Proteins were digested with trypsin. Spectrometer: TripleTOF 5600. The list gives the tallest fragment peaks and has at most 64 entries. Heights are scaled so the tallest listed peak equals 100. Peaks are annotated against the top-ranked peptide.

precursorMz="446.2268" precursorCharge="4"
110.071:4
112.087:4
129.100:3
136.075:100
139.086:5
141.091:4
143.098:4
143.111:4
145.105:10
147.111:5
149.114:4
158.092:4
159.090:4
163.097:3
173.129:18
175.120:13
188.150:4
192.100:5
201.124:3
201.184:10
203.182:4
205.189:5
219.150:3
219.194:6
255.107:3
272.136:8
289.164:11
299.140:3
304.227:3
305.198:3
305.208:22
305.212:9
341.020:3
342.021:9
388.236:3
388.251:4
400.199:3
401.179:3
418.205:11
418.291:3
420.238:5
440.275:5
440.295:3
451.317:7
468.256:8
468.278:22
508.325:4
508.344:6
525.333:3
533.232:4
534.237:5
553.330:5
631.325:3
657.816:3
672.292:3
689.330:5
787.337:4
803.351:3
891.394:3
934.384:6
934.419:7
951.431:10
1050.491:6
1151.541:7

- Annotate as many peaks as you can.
  y1+ 175.120, y2+ 289.164, y3+ 418.205, y4+ 533.232, y5+ 689.330, y7+ 951.431, y8+ 1050.491, y9+ 1151.541, y10++ 657.816, b1+ 468.278, y1-NH3+ 158.092, y2-NH3+ 272.136, y3-H2O+ 400.199, y3-NH3+ 401.179, y6-NH3+ 787.337, a1+ 440.275, int(TV-CO) 173.129, int(TV) 201.124, imm R-NH3 112.087, imm Y 136.075, cleaved tag 305.212

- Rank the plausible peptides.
  (itraq8)-YYTVFDRDENR
Match confidence: 0.90
Other contenders: n/a

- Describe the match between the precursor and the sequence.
  Theory gives m/z 446.2245; the error is then +5.3 ppm.